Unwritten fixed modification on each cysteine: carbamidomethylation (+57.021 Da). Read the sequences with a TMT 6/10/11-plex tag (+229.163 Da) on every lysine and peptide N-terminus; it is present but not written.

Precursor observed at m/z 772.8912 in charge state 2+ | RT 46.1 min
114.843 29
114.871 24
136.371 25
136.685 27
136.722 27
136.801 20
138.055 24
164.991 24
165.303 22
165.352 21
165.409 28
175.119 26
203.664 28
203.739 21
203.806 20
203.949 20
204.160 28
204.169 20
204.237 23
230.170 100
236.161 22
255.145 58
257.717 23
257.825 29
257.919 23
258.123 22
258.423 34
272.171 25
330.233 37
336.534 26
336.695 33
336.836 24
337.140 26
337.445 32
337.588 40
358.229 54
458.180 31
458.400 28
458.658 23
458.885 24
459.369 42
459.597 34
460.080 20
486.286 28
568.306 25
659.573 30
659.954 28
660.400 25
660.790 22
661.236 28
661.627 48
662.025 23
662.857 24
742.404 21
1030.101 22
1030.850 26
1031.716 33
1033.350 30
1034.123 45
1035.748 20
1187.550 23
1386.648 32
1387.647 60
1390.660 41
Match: QQQQSGGWGSPR, 0.90
Molecular formula: C62[13C]4H102N21[15N]O21
Calculated mass: 1543.7694 Da
Precursor mass error: -1.0 ppm
Peak labels: 175.119 = y1, 230.170 = whole tag, 255.145 = y2-NH3, 272.171 = y2, 330.233 = a1, 358.229 = b1, 486.286 = b2, 742.404 = b4, 1187.550 = y11

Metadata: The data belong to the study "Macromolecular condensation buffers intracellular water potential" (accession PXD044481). The biological source of the sample is Mus musculus. Recorded for this sample: material: primary lung fibroblasts; tmt channels: control, hypoosmotic, hyperosmotic, low temperature, high temperature (duplicates) mixed in one run. Cleaved with trypsin. Tandem mass spectra were obtained on Q Exactive by means of HCD fragmentation.